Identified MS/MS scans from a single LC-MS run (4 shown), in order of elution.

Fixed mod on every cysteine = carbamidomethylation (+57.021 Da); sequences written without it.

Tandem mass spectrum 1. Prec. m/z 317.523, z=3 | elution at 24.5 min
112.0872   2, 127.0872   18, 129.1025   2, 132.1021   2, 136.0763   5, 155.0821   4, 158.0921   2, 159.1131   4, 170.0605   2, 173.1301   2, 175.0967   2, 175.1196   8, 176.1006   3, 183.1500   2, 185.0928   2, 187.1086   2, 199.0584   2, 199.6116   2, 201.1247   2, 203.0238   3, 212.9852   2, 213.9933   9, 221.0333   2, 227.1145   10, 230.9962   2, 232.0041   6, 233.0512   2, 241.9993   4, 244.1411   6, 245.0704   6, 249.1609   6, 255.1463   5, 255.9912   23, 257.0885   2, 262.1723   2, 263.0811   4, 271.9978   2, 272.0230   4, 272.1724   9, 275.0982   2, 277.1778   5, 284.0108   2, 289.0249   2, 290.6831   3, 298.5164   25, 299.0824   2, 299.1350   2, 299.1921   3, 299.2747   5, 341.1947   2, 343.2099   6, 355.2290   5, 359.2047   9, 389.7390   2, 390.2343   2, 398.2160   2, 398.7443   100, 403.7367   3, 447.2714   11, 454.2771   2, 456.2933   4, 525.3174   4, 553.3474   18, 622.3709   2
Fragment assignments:
ion	m/z
y1 +R	175.1196
y2 +P	272.1724
y3 +A	343.2099
y4 +L	456.2933
y5 +P	553.3474
y5(2+)	277.1778
y6(2+) +R	355.2290
y7(2+) +S	398.7443
y8(2+) +P	447.2714
y8(3+)	298.5164
b2 +GP	155.0821
b4 +SR	398.2160
b4(2+)	199.6116
y1-17	158.0921
y2-17	255.1463
y7-18(2+)	389.7390
y7-17(2+)	390.2343
a2	127.0872
PS internal	185.0928
SR internal	244.1411
PSR internal	341.1947
SRPL internal	454.2771
PSRPLA internal	622.3709
imm. R-17	112.0872
Likeliest peptide: GPSRPLAPR (confidence 99%)
Theoretical neutral mass: 949.5457 Da | Share of listed intensity explained: 61% | Measured neutral mass: 949.547 Da

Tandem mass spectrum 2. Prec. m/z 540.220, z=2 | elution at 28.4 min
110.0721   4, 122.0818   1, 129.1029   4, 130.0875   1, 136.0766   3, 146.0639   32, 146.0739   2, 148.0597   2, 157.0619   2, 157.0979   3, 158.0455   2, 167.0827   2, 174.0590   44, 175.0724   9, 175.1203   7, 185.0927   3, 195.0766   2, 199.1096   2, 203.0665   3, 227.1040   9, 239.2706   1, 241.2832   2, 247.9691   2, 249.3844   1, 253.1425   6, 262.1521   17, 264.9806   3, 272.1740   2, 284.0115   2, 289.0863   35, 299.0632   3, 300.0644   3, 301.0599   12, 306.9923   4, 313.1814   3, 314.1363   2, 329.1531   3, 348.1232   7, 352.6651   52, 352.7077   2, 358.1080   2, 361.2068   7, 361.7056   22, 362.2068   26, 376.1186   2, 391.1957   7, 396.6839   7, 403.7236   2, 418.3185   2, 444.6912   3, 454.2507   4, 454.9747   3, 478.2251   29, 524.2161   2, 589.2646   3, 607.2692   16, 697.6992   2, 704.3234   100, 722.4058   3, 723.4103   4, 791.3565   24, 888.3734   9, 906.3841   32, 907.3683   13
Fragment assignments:
ion	m/z
y1 +R	175.1203
y2 +S	262.1521
y3 +E	391.1957
y4 +S	478.2251
y5 +E	607.2692
y6 +P	704.3234
y6(2+)	352.6651
y7 +S	791.3565
y8 +D	906.3841
b1 +[+42.0106]-M	174.0590
b2 +D	289.0863
b3 +S	376.1186
y5-18	589.2646
y8-18	888.3734
y8-18(2+)	444.6912
b3-18	358.1080
a1	146.0639
a3	348.1232
SP-28 internal	157.0979
SP-18 internal	167.0827
DS-28 internal	175.0724
SP internal	185.0927
PE-28 internal	199.1096
DS internal	203.0665
PE internal	227.1040
SPE internal	314.1363
Likeliest peptide: [+42.0106]-MDSPESESR (confidence 99%)
Theoretical neutral mass: 1078.4237 Da | Share of listed intensity explained: 73% | Measured neutral mass: 1078.425 Da

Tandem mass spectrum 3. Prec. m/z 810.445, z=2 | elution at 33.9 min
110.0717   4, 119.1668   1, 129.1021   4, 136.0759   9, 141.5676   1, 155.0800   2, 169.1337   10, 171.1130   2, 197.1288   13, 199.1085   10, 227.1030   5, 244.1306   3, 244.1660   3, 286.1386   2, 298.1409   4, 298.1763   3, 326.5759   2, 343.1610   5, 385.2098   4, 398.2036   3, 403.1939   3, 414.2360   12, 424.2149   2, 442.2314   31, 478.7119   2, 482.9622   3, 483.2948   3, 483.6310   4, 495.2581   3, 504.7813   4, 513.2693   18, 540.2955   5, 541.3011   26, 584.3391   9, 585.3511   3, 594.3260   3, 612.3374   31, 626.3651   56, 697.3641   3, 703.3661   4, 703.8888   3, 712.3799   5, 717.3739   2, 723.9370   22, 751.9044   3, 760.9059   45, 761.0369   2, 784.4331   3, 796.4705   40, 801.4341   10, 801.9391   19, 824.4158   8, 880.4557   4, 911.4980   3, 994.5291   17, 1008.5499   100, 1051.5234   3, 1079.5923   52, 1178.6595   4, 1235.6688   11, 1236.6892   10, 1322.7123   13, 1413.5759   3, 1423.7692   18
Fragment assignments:
ion	m/z
y2 +PK	244.1660
y5 +PER	626.3651
y7 +GI	796.4705
y8 +D	911.4980
y9 +P	1008.5499
y9(2+)	504.7813
y10 +A	1079.5923
y10(2+)	540.2955
y11 +V	1178.6595
y12 +G	1235.6688
y13 +S	1322.7123
y14 +T	1423.7692
y14(2+)	712.3799
y15(2+) +P	760.9059
b2 +VP	197.1288
b3 +T	298.1763
b4 +S	385.2098
b5 +G	442.2314
b6 +V	541.3011
b7 +A	612.3374
b9 +PD	824.4158
b11 +GI	994.5291
y1-18	129.1021
y15-18(2+)	751.9044
b5-18	424.2149
b7-18	594.3260
a2	169.1337
a5	414.2360
a7	584.3391
p-18(2+)	801.4341
p-17(2+)	801.9391
VA internal	171.1130
PT internal	199.1085
PE internal	227.1030
SGV internal	244.1306
PTS internal	286.1386
PTSG internal	343.1610
PTSGVA internal	513.2693
Likeliest peptide: VPTSGVAPDGIPERPK (confidence 99%)
Theoretical neutral mass: 1618.8679 Da | Share of listed intensity explained: 85% | Measured neutral mass: 1618.875 Da

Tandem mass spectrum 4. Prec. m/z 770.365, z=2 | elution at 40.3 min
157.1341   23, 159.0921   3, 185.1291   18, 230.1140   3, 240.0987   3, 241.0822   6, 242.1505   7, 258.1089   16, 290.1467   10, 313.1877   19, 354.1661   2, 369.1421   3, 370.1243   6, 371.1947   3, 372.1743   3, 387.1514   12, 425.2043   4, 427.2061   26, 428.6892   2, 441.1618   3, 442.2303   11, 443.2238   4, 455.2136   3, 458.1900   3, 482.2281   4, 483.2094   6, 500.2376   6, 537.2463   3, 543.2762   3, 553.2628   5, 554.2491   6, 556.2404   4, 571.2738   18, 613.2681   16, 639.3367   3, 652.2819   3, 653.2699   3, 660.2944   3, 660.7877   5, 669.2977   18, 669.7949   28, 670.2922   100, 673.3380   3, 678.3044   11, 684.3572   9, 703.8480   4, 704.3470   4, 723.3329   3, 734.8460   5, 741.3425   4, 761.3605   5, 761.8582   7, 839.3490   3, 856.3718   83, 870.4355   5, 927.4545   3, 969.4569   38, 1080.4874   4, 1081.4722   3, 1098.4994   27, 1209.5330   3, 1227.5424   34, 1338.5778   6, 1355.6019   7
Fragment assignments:
ion	m/z
y2 +RD	290.1467
y3 +H	427.2061
y5 +GE	613.2681
y6 +G	670.2922
y7 +W	856.3718
y7(2+)	428.6892
y8 +L	969.4569
y9 +E	1098.4994
y10 +E	1227.5424
y11 +Q	1355.6019
y11(2+)	678.3044
y12(2+) +L	734.8460
b2 +AL	185.1291
b3 +Q	313.1877
b4 +E	442.2303
b5 +E	571.2738
b6 +L	684.3572
b7 +W	870.4355
b8 +G	927.4545
b12(2+)	703.8480
y6-18	652.2819
y6-17	653.2699
y7-17	839.3490
y9-18	1080.4874
y9-17	1081.4722
y10-18	1209.5330
y11-17	1338.5778
y11-18(2+)	669.2977
y11-17(2+)	669.7949
b4-17	425.2043
b5-18	553.2628
b5-17	554.2491
a2	157.1341
a5	543.2762
p-18(2+)	761.3605
p-17(2+)	761.8582
QE-28 internal	230.1140
QE-18 internal	240.0987
LQ internal	242.1505
QE internal	258.1089
EEL-18 internal	354.1661
QEE-18 internal	369.1421
LQE internal	371.1947
EEL internal	372.1743
QEE internal	387.1514
LQEE internal	500.2376
imm. W	159.0921
b12(2+) iso1	704.3470
Likeliest peptide: ALQEELWGGEHRD (confidence 99%)
Theoretical neutral mass: 1538.7114 Da | Share of listed intensity explained: 91% | Measured neutral mass: 1538.715 Da

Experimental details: The sample was obtained from Homo sapiens. Peptide fragmentation: HCD.